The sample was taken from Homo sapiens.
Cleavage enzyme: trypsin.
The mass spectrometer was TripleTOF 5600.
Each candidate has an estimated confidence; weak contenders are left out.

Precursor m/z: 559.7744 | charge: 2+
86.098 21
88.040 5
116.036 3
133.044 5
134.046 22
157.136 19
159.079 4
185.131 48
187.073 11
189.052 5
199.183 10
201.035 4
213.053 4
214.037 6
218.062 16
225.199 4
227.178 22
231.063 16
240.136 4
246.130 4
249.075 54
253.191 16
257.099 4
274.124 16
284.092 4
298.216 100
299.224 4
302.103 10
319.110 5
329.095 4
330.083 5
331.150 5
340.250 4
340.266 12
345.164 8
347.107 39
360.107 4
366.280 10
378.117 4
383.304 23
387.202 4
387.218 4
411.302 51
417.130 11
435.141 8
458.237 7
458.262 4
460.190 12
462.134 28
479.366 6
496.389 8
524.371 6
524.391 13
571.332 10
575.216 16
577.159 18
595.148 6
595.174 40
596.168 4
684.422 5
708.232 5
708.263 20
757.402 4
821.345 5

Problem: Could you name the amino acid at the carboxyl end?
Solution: It is aspartate (D).

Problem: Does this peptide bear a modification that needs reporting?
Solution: Yes, the peptide carries carbamidomethylation on C6.

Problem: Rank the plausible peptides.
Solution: ALLLLC[Carbamidomethyl]GEDD [firm]

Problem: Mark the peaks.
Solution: Imm-L/I = 86.098; Imm-D = 88.040; y_1-H2O = 116.036; Imm-C(cam) = 133.044; y_1 = 134.046; a_2 = 157.136; int GE-CO = 159.079; b_2 = 185.131; int GE = 187.073; int LL-CO = 199.183; int C[Carbamidomethyl]G = 218.062; int LL = 227.178; y_2-H2O = 231.063; int LC[Carbamidomethyl]-CO = 246.130; y_2 = 249.075; int LC[Carbamidomethyl] = 274.124; int GED-H2O = 284.092; b_3 = 298.216; int GED = 302.103; int C[Carbamidomethyl]GE-H2O = 329.095; int LC[Carbamidomethyl]G = 331.150; int LLL = 340.266; int C[Carbamidomethyl]GE = 347.107; y_3-H2O = 360.107; y_3 = 378.117; a_4 = 383.304; b_4 = 411.302; y_4-H2O = 417.130; y_4 = 435.141; int LC[Carbamidomethyl]GE = 460.190; int C[Carbamidomethyl]GED = 462.134; a_5 = 496.389; b_5 = 524.391; y_5-H2O = 577.159; y_5 = 595.174; b_6 = 684.422; y_6 = 708.263; y_7 = 821.345

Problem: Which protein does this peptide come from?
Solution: Annexin A5 (ANXA5, P08758), residues 311 to 320.

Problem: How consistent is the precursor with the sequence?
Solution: m/z (calc) = 559.7735; error = +1.5 ppm.

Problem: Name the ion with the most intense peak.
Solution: m/z 298.216 is due to b_3, that is, the first 3 residues (ALL), charge 1+.

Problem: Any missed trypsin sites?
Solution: There are none.